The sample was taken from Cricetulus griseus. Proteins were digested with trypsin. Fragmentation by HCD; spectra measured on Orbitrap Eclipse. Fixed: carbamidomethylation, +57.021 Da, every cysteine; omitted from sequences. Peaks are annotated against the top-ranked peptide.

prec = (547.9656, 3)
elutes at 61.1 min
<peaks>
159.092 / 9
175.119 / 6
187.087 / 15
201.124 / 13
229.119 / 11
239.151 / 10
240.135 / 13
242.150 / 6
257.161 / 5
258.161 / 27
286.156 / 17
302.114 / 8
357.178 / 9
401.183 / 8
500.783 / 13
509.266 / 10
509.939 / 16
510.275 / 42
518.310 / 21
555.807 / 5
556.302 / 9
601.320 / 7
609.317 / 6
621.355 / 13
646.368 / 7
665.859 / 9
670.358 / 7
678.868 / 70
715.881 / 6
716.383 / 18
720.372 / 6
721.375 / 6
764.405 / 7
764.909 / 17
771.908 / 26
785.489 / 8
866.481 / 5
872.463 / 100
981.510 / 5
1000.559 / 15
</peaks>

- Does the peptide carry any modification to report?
  No.

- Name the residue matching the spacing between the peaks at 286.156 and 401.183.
  Gap 115.027: aspartate (D), residue mass 115.027.

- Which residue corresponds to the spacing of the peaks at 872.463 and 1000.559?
  The step is 128.096; lysine (K) has residue mass 128.095 and matches it.

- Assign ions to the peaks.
  y_7 872.463; y_11++ 678.868; a_2 258.161; y_12++ 771.908; y_4 518.310; b_2 286.156; y_8 1000.559; y_10++ 621.355; y_8++ 500.783; internal DL-CO 201.124; internal DL 229.119; immonium W 159.092; internal DLQ 357.178; y_9-NH3++ 556.302; internal WD 302.114; b_3 401.183; y_5 646.368; y_11-NH3++ 670.358; y_1 175.119; internal LQ 242.150; y_9-H2O++ 555.807; internal QK 257.161

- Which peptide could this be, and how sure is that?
  VWDLQKPEQPVFR
Confidence in the match: 99%

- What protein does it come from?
  WD repeat-containing protein 74 (Wdr74, G3IHN4), residues 157 to 169 (other genes whose proteins hold it: 1).